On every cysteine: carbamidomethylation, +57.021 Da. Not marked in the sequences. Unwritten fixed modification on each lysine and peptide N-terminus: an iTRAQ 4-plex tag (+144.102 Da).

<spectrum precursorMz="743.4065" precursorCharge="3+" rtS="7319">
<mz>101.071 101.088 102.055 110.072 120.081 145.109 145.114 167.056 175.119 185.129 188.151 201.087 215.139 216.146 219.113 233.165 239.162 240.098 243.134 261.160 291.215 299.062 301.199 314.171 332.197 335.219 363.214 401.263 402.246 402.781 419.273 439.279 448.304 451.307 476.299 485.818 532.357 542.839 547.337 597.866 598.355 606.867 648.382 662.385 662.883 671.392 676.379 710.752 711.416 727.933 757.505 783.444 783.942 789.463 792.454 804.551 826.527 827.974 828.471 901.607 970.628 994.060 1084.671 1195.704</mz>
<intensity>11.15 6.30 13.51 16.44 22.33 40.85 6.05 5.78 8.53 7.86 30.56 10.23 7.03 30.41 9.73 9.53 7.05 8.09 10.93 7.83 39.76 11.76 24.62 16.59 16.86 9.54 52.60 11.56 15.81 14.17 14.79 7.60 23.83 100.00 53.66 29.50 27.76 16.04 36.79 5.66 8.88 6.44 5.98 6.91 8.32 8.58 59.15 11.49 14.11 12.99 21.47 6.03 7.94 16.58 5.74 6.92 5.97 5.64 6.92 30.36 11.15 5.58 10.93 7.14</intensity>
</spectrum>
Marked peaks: 101.071 Q immonium, 102.055 E immonium, 120.081 F immonium, 145.109 tag ion, 185.129 int(LA), 188.151 a1, 201.087 int(AE), 215.139 int(EL-CO), 216.146 b1, 233.165 int(FL-CO), 243.134 int(EL), 261.160 int(FL), 291.215 y1, 314.171 int(LAE), 332.197 int(FLA), 335.219 a2, 363.214 b2, 401.263 y2-H2O, 402.246 y2-NH3, 402.781 y4 2+, 419.273 y2, 448.304 a3, 451.307 y5 2+, 476.299 b3, 485.818 y6-H3PO4 2+, 532.357 y3, 542.839 y7-H3PO4 2+, 547.337 b4, 606.867 y8-H3PO4 2+, 648.382 a5, 671.392 y9-H3PO4 2+, 676.379 b5, 710.752 precursor-H3PO4 3+, 727.933 y10-H3PO4 2+, 789.463 b6, 792.454 y11-H3PO4 2+, 804.551 y4, 827.974 y12-H3PO4 2+, 828.471 y12-H3PO4 2+ M+1, 901.607 y5, 970.628 y6-H3PO4, 1084.671 y7-H3PO4
Best candidate: AFLAELEQNS(+79.97)PKIQK
Conf.: very strong
Elemental formula: C89[13C]9H163N23[15N]3O30P | Calculated monoisotopic mass: 2227.1979 Da | Precursor mass error: -0.1 ppm | Matched intensity: 81% | Cleavages seen: 11 of 14 | Organism: Mus musculus | Residues whose order the peaks leave open: E7-S10

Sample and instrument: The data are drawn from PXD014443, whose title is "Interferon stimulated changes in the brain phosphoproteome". The origin of the sample is Mus musculus. Recorded for this sample: material: primary astrocytes; extract: singly phosphorylated peptides; fraction: 2. enzyme=trypsin. The spectra were recorded on Q Exactive.